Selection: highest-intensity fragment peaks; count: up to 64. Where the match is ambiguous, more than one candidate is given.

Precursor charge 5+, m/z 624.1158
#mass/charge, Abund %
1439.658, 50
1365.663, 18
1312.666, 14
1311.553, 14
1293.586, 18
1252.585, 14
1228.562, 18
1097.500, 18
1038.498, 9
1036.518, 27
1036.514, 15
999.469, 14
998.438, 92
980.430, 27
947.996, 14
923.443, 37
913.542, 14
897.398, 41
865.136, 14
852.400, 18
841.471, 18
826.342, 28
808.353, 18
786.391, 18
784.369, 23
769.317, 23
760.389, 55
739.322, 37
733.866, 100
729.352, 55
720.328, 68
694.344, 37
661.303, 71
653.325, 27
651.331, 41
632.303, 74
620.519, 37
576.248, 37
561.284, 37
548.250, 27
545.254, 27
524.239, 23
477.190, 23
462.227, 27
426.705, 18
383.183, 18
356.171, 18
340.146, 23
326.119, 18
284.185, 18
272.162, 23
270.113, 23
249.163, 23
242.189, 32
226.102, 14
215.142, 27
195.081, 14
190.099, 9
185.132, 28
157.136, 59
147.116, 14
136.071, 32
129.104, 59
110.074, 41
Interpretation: ALSDHHVYLEGTLLKPNMVTAGHSC(pam)SHK (prob. 0.99)
Elemental formula: C135H214N40O41S2
Matched intensity: 53%
Bond coverage: 17 of 27
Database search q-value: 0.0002
Precursor neutral mass: 3115.543 Da
Peak identities:
998.438 → y9+
661.303 → b6+
720.328 → y13++
129.104 → y1-H2O+
157.136 → a2+
760.389 → b7+
1439.658 → y13+
110.074 → Imm-H
651.331 → y18+++
897.398 → y8+
694.344 → y19+++
923.443 → b8+
620.519 → prec-H2O^5
185.132 → b2+
545.254 → y4+
653.325 → b12-H2O++
1036.518 → b9+
462.227 → b8++
980.430 → y9-H2O+
272.162 → b3+
524.239 → b5+
784.369 → y14++
786.391 → y21+++
808.353 → y7-H2O+
1097.500 → y10+
1228.562 → y11+
1365.663 → y24++
947.996 → y17++

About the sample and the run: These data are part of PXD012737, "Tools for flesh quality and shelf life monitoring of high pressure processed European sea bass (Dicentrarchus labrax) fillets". Organism(s): Dicentrarchus labrax. The study tests how high pressure processing (600 MPa, 25 °C, 5 min) affects the quality and shelf life of European sea bass fillets stored at 2 °C, compared with unprocessed control fillets. Label-free SWATH-MS proteomics was run on pooled myofibrillar and sarcoplasmic protein extracts from control and processed fillets after short-term and long-term storage. Myofibrillar (Tris/DTT/SDS) or sarcoplasmic (Tris) muscle extracts, acrylamide alkylation, short-GeLC in-gel trypsin digestion, C18 cleanup; nanoLC ChromXP C18 45 min gradient, TripleTOF 5600, IDA library of pooled mixture then SWATH per pool. Proteolysis: trypsin. Spectra were acquired on TripleTOF 5600.